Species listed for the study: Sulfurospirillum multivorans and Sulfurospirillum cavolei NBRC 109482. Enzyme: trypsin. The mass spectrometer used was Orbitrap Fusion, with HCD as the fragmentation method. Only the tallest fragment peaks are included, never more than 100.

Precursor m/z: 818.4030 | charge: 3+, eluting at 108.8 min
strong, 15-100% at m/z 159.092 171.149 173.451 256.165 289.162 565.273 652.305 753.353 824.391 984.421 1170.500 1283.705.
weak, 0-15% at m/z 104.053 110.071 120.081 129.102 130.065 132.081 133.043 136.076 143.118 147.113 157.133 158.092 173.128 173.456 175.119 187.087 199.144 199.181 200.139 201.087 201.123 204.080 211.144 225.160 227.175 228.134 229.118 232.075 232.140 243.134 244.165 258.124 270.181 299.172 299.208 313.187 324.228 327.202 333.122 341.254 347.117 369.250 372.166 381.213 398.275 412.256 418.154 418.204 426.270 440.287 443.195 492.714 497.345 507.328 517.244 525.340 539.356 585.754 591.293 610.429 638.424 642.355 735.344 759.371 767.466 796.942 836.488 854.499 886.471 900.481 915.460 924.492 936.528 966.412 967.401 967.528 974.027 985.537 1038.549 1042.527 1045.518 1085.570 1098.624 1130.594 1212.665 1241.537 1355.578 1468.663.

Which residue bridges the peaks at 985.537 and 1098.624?
The observed gap, 113.087, agrees with the residue mass of leucine or isoleucine (L/I), 113.084.

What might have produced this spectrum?
VVGLGVIESMLNAWC[Carbamidomethyl]ATSFEGGR
Confidence: 99%

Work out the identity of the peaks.
175.119 y1+ | 232.140 y2+ | 289.162 y3+ | 418.204 y4+ | 565.273 y5+ | 652.305 y6+ | 753.353 y7+ | 824.391 y8+ | 984.421 y9+ | 492.714 y9++ | 1170.500 y10+ | 585.754 y10++ | 1241.537 y11+ | 1355.578 y12+ | 1468.663 y13+ | 199.144 b2+ | 256.165 b3+ | 369.250 b4+ | 426.270 b5+ | 525.340 b6+ | 638.424 b7+ | 767.466 b8+ | 854.499 b9+ | 985.537 b10+ | 1098.624 b11+ | 1212.665 b12+ | 1283.705 b13+ | 158.092 y1-NH3+ | 735.344 y7-H2O+ | 966.412 y9-H2O+ | 967.401 y9-NH3+ | 507.328 b6-H2O+ | 836.488 b9-H2O+ | 967.528 b10-H2O+ | 171.149 a2+ | 341.254 a4+ | 398.275 a5+ | 497.345 a6+ | 610.429 a7+ | 200.139 int LN-CO | 204.080 int C[Carbamidomethyl]A-CO | 228.134 int LN | 232.075 int C[Carbamidomethyl]A | 243.134 int IE | 258.124 int AW | 270.181 int VGL | 299.172 int LNA | 327.202 int VGLG | 333.122 int C[Carbamidomethyl]AT | 347.117 int WC[Carbamidomethyl] | 372.166 int NAW | 418.154 int AWC[Carbamidomethyl] | 104.053 immonium M | 120.081 immonium F | 133.043 immonium C(cam) | 159.092 immonium W

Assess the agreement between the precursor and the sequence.
The calculated m/z is 818.4032, so the error is -0.3 ppm.

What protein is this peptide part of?
Ribose 5-phosphate isomerase B (rpiB, A0AA86AKQ8, Sulfurospirillum multivorans), residues 110 to 132.